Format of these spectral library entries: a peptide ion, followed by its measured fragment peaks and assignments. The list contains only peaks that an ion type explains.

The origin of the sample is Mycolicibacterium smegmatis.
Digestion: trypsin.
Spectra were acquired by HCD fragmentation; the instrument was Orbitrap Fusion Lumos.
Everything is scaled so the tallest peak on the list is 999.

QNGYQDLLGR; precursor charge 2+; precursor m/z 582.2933
136.075 307 imm Y
225.098 109 b2-H2O
226.081 158 b2-NH3
232.140 354 y2
243.109 73 b2
345.223 230 y3
458.307 204 y4
573.286 999 precursor-H2O^2+
573.334 319 y5
683.375 84 y6-H2O
684.366 181 y6-NH3
688.267 73 b6-H2O
701.392 312 y6
864.452 123 y7
921.476 297 y8
Certainty: almost certain, 99%